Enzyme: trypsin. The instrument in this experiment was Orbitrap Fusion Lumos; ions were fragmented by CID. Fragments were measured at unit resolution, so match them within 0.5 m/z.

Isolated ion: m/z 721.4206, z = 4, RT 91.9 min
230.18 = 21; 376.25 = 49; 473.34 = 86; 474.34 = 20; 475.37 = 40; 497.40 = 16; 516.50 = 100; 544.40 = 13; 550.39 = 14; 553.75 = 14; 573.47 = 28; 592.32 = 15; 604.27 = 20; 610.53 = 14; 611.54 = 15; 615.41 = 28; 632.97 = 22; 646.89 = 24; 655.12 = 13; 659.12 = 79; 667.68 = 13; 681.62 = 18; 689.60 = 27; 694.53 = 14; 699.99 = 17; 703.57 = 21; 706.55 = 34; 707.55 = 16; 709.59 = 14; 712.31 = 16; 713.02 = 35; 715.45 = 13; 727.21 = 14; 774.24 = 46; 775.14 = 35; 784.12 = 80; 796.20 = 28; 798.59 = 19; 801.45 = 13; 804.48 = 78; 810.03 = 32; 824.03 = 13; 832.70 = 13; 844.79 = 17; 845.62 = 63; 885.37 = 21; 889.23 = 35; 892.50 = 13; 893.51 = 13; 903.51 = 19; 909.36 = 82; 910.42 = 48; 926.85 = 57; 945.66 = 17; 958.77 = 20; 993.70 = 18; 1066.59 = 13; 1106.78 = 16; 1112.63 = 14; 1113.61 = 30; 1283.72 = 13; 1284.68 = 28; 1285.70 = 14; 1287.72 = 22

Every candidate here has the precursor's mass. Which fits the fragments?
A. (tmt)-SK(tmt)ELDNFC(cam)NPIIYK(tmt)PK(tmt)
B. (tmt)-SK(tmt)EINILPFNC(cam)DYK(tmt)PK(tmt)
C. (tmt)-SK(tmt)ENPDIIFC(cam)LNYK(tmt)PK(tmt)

A
Matched b and y ions: 21 for A, 9 for B and 9 for C.

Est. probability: 0.99
Peak labels: 376.25 = y1 | 473.34 = y2 | 474.34 = y2 iso1 | 497.40 = y4^2 | 516.50 = b5^2 | 573.47 = b6^2 | 610.53 = y6^2 | 646.89 = b7^2 | 659.12 = y7^2 | 727.21 = b8^2 | 784.12 = b9^2 | 796.20 = y9^2 | 804.48 = b14^3 | 832.70 = b10^2 | 889.23 = b11^2 | 926.85 = y11^2 | 945.66 = b12^2 | 993.70 = y4 | 1106.78 = y5 | 1283.72 = y15^2